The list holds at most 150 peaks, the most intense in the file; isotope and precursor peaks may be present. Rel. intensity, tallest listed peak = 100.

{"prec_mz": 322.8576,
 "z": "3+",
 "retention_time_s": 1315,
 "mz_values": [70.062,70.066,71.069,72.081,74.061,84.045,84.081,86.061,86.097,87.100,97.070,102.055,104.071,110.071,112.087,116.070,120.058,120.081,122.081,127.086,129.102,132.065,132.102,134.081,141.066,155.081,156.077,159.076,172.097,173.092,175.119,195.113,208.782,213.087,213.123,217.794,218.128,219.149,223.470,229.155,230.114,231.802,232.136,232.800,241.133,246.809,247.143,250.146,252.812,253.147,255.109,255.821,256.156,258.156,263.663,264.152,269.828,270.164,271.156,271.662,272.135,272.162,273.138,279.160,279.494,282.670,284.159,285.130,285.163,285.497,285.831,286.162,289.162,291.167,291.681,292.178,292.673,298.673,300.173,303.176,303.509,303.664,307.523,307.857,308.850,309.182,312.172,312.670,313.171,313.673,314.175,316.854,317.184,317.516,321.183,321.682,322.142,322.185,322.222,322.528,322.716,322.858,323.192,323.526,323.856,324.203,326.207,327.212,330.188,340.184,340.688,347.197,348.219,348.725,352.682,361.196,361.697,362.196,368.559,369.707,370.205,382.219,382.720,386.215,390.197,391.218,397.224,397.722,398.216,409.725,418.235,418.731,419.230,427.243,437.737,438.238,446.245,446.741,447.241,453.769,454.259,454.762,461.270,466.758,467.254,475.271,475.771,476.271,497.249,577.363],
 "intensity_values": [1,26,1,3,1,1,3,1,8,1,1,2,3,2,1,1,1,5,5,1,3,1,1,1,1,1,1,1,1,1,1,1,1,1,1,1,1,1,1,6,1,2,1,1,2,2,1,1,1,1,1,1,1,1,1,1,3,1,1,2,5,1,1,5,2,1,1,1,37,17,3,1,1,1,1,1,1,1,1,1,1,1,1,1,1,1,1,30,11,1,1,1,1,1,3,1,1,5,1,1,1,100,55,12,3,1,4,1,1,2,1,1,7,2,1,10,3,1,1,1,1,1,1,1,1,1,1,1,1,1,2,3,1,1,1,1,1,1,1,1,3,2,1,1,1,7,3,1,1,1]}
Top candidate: RDRRGPPL, highly likely, 95%
PTMs: none
Calculated monoisotopic mass: 965.5519 Da
Precursor mass error: -1.0 ppm
Intensity explained: 62%
Bonds covered: 5 of 7
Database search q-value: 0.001
Organism: Homo sapiens
Assigned peaks:
p 3+ 322.858
p 3+ iso1 323.192
b5-NH3 2+ 312.670
Imm-P 70.066
p 3+ iso2 323.526
b5-NH3 2+ iso1 313.171
b6-NH3 2+ 361.196
Imm-L/I 86.097
y6 2+ 348.219
y2 229.155
b2 272.135
y3 326.207
b6-NH3 2+ iso1 361.697
b5 2+ 321.183
b7 2+ 418.235
internal GP 155.081
p-NH3 3+ 317.184
b4 2+ 292.673
b5-NH3 2+ iso2 313.673
Imm-P iso1 71.069
y1 132.102
Imm-R-NH3 112.087
b5 2+ iso1 321.682
b4-NH3 2+ 284.159
b6 2+ 369.707
p-NH3 3+ iso1 317.516
b2 iso1 273.138
p-H2O 3+ 316.854
internal GP-CO 127.086
y7-NH3 2+ 397.224
b6-NH3 2+ iso2 362.196
internal PP 195.113
b7-NH3 2+ 409.725
Imm-L/I iso1 87.100
b2-NH3 255.109
b6 2+ iso1 370.205
b5-NH3 2+ iso3 314.175
y3 iso1 327.212

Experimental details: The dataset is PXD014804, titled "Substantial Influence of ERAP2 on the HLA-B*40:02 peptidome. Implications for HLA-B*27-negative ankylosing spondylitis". The sample was sourced from Homo sapiens. Experimental condition: strain: HMy2.C1R transfected with HLA-B*40:02; material: B lymphoblastoid cells; extract: HLA class I-bound peptides (W6/32 immunoaffinity, acid elution). Proteolytic digestion was not part of the sample preparation. Acquired on Q Exactive with HCD.